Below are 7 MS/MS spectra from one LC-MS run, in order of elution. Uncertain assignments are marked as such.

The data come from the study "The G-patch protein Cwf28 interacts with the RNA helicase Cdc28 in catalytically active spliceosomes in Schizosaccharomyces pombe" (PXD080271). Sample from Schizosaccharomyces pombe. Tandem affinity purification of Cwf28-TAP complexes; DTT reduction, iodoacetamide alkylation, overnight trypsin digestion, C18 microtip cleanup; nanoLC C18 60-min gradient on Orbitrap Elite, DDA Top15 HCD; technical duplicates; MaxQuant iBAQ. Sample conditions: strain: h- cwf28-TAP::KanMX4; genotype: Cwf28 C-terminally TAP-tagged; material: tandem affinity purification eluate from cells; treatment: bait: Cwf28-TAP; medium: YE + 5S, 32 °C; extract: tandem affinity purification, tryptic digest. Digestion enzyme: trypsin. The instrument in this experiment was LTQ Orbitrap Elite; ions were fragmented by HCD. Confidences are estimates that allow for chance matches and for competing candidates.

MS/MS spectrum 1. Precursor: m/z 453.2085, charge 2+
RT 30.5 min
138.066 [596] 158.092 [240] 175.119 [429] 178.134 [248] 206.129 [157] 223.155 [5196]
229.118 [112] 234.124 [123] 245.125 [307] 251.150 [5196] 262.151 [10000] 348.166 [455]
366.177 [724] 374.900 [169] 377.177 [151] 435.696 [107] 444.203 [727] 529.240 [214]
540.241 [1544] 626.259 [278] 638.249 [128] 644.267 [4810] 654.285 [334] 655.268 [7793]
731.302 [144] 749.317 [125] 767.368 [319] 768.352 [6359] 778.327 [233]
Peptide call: HLDYN(+0.98)SR
Reliability: near certain
Elemental formula: C38H56N12O14
Explained intensity: 95%
Protein: Pre-mRNA-splicing factor cwf28 (cwf28, O43031)
Residues: 307-313
Neutral mass: 904.402 Da
Labelled peaks: 175.119 = y1, 262.151 = y2, 377.177 = y3, 540.241 = y4, 655.268 = y5, 768.352 = y6, 251.150 = b2, 366.177 = b3, 529.240 = b4, 644.267 = b5, 731.302 = b6, 158.092 = y1-NH3, 245.125 = y2-NH3, 348.166 = b3-H2O, 626.259 = b5-H2O, 223.155 = a2, 444.203 = parent-H2O^2, 229.118 = internal-LD

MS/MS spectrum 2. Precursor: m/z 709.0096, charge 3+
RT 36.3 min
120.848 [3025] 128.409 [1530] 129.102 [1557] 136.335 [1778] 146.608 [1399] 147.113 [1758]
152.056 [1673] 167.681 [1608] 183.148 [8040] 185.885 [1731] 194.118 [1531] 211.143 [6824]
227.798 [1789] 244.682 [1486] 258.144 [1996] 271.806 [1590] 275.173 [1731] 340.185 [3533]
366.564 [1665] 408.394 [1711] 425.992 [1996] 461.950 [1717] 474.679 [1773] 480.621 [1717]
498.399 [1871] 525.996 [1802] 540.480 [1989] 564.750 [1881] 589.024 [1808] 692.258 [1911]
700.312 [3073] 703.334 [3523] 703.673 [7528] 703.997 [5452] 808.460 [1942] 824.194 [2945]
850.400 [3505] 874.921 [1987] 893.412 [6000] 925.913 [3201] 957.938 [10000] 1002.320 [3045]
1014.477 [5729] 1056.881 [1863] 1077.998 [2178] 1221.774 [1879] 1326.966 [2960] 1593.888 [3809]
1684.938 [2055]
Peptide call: PLESNSALNSQNEHTEVQK
Reliability: very likely
Elemental formula: C87H141N27O35
Explained intensity: 44%
Protein: Pre-mRNA-splicing factor cwf28 (cwf28, O43031)
Residues: 255-273
Neutral mass: 2124.007 Da
Labelled peaks: 147.113 = y1, 275.173 = y2, 893.412 = y16^2, 957.938 = y17^2, 1014.477 = y18^2, 211.143 = b2, 340.185 = b3, 925.913 = b17^2, 129.102 = y1-H2O, 258.144 = y2-NH3, 183.148 = a2, 703.334 = parent-NH3^3, 703.673 = parent-NH3^3+i

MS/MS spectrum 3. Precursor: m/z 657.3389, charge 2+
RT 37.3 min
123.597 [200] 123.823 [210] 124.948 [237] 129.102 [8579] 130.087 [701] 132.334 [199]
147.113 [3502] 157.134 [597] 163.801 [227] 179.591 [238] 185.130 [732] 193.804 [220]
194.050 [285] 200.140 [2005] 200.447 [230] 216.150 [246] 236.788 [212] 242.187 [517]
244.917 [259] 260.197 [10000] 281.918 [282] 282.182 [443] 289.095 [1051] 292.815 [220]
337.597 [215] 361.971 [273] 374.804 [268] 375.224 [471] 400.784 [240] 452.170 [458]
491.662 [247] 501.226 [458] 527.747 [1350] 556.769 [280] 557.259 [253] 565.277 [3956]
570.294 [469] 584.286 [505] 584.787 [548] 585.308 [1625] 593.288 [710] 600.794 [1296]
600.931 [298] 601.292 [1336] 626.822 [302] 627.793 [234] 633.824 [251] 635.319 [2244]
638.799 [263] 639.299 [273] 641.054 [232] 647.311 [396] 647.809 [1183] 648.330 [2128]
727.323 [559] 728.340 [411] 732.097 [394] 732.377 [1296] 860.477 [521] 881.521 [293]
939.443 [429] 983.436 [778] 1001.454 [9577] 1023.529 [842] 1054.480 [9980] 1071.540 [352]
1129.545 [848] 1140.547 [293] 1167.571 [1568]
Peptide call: LAKPTNYEDIK and a sodium ion in place of a proton (+21.982 Da), position not fixed by the fragments
Reliability: very likely
Neutral mass: 1312.663 Da
Labelled peaks: 147.113 = y1, 260.197 = y2, 375.224 = y3, 1001.454 = y8, 501.226 = y8^2, 1129.545 = y9, 565.277 = y9^2, 600.794 = y10^2, 185.130 = b2, 939.443 = b8, 1054.480 = b9, 527.747 = b9^2, 1167.571 = b10, 584.286 = b10^2, 129.102 = y1-H2O, 130.087 = y1-NH3, 242.187 = y2-H2O, 983.436 = y8-H2O, 556.769 = y9-NH3^2, 157.134 = a2, 648.330 = parent-H2O^2, 200.140 = internal-AK, 584.787 = b10^2+i, 601.292 = y10^2+i

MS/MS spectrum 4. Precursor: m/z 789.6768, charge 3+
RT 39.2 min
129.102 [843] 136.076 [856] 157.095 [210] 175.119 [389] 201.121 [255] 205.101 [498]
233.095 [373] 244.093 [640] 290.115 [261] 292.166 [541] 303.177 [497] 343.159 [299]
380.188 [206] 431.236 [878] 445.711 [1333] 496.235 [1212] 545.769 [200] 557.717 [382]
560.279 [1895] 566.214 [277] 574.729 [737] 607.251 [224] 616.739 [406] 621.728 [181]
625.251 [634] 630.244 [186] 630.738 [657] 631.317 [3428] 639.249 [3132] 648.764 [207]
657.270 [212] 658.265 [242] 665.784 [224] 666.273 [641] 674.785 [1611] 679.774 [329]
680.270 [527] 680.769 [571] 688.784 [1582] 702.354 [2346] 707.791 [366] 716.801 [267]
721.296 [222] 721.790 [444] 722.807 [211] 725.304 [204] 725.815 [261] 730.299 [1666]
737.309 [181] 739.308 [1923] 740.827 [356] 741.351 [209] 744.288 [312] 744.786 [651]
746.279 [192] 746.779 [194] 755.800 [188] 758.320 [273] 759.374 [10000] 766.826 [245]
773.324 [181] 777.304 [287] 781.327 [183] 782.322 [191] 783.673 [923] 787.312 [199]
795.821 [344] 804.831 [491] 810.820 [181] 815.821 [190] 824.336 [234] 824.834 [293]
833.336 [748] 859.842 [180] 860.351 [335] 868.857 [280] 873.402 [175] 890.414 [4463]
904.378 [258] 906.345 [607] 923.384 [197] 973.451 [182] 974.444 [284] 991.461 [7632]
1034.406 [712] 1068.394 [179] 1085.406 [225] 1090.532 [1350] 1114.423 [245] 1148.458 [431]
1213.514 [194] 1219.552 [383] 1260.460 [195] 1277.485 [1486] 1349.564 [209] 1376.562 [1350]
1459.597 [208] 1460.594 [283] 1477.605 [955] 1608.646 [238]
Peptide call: no peptide assigned
Neutral mass: 2366.009 Da

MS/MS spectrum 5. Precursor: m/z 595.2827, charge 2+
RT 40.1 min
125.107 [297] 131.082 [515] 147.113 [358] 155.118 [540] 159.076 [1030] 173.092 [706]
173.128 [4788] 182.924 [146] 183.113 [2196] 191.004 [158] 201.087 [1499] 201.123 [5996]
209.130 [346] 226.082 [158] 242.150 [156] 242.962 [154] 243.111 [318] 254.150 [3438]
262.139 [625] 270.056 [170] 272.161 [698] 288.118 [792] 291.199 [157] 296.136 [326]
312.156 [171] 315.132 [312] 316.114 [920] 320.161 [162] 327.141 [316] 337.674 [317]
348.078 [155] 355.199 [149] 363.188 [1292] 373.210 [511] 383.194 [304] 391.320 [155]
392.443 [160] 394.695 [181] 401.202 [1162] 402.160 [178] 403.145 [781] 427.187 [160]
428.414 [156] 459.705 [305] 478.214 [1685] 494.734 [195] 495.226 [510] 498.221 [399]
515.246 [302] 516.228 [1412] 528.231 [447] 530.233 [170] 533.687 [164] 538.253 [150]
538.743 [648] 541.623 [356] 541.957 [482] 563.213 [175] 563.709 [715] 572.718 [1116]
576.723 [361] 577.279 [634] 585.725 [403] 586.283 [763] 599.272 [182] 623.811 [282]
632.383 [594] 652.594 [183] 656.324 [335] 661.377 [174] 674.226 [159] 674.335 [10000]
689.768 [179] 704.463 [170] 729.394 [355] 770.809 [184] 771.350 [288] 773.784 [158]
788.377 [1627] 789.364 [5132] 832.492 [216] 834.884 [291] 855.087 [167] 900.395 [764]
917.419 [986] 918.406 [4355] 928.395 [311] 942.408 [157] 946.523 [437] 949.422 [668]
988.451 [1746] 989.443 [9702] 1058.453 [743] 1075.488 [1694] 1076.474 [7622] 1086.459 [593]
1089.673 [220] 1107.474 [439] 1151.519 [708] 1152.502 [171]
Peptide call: LSAEN(+0.98)PVDTDK
Reliability: near certain
Elemental formula: C49H80N12O22
Explained intensity: 77%
Protein: Pre-mRNA-splicing factor ATP-dependent RNA helicase-like protein cdc28 (cdc28, Q10752)
Residues: 391-401
Neutral mass: 1188.551 Da
Labelled peaks: 147.113 = y1, 262.139 = y2, 363.188 = y3, 478.214 = y4, 577.279 = y5, 674.335 = y6, 337.674 = y6^2, 789.364 = y7, 918.406 = y8, 459.705 = y8^2, 989.443 = y9, 495.226 = y9^2, 1076.474 = y10, 538.743 = y10^2, 201.123 = b2, 272.161 = b3, 401.202 = b4, 516.228 = b5, 656.324 = y6-H2O, 771.350 = y7-H2O, 900.395 = y8-H2O, 1058.453 = y10-H2O, 530.233 = y10-NH3^2, 183.113 = b2-H2O, 254.150 = b3-H2O, 383.194 = b4-H2O, 498.221 = b5-H2O, 173.128 = a2, 373.210 = a4, 586.283 = parent-H2O^2, 131.082 = internal-SA-CO, 159.076 = internal-SA, 173.092 = internal-AE-CO, 201.087 = internal-AE, 288.118 = internal-SAE, 312.156 = internal-N(+0.98)PV, 316.114 = internal-AEN(+0.98), 403.145 = internal-SAEN(+0.98), 528.231 = internal-PVDTD

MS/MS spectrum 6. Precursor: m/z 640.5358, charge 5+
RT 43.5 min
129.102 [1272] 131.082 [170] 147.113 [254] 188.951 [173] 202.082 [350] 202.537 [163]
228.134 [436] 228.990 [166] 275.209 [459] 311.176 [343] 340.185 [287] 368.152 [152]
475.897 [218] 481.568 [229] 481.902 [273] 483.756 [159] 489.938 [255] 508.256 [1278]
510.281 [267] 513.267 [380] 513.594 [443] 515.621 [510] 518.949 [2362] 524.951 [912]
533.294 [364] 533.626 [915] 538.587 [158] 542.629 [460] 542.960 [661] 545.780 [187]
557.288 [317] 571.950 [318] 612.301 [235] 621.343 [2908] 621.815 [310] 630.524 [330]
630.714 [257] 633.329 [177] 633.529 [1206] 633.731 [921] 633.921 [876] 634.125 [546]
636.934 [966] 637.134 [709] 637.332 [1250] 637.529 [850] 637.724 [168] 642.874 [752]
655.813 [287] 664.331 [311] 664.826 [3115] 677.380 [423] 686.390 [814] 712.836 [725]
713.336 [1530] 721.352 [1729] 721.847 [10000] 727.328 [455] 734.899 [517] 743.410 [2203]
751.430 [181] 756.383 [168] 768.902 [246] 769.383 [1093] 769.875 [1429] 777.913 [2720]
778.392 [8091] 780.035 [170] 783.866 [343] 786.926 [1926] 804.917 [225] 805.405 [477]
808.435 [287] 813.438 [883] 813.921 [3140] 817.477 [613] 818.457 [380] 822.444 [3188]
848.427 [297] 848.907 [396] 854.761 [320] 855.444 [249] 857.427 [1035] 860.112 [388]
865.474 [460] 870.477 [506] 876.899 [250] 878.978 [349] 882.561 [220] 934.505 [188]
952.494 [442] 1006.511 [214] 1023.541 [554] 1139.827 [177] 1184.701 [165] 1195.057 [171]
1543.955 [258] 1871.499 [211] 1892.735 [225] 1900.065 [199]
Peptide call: KTMFLPVKPLESNSALNSQNEHTEVQ(+0.98)KK
Reliability: toss-up
Neutral mass: 3197.643 Da
Labelled peaks: 147.113 = y1, 275.209 = y2, 870.477 = y7, 557.288 = y9^2, 664.826 = y11^2, 721.847 = y12^2, 481.568 = y12^3, 778.392 = y13^2, 813.921 = y14^2, 857.427 = y15^2, 571.950 = y15^3, 860.112 = y23^3, 508.256 = b4, 621.343 = b5, 311.176 = b5^2, 817.477 = b7, 642.874 = b11^2, 686.390 = b12^2, 743.410 = b13^2, 786.926 = b14^2, 524.951 = b14^3, 822.444 = b15^2, 878.978 = b16^2, 129.102 = y1-H2O, 612.301 = y10-H2O^2, 655.813 = y11-H2O^2, 712.836 = y12-H2O^2, 713.336 = y12-NH3^2, 769.383 = y13-H2O^2, 769.875 = y13-NH3^2, 804.917 = y14-H2O^2, 805.405 = y14-NH3^2, 848.427 = y15-H2O^2, 848.907 = y15-NH3^2, 677.380 = b12-H2O^2, 734.899 = b13-NH3^2, 777.913 = b14-H2O^2, 813.438 = b15-H2O^2, 636.934 = parent-H2O^5, 637.134 = parent-NH3^5, 202.082 = internal-SN, 228.134 = internal-LN, 340.185 = internal-PLE, 481.902 = y12^3+i, 637.332 = parent-NH3^5+i, 637.529 = parent-NH3^5+2i, 637.724 = parent-NH3^5+3i

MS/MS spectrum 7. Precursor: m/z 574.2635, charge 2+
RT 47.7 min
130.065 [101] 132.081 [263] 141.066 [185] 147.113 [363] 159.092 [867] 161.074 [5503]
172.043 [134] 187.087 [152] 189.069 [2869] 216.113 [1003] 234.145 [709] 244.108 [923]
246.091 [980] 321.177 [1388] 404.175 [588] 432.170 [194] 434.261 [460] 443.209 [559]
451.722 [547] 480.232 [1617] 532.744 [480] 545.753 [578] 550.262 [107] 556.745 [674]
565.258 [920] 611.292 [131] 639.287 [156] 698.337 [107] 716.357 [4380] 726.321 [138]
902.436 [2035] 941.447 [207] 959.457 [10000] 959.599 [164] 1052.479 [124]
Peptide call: GMGWN(-17.03)GQLSSK
Reliability: toss-up
Alternative assignments: GMGWNGQ(-17.03)LSSK (long shot)
The fragments leave the site open.
Neutral mass: 1146.512 Da
Labelled peaks, assuming the first: 147.113 = y1, 234.145 = y2, 321.177 = y3, 434.261 = y4, 716.357 = y7, 902.436 = y8, 451.722 = y8^2, 959.457 = y9, 480.232 = y9^2, 545.753 = y10^2, 189.069 = b2, 246.091 = b3, 432.170 = b4, 443.209 = y8-NH3^2, 941.447 = y9-H2O, 161.074 = a2, 404.175 = a4, 565.258 = parent-H2O^2, 216.113 = internal-GW-CO, 244.108 = internal-GW, 159.092 = imm(W)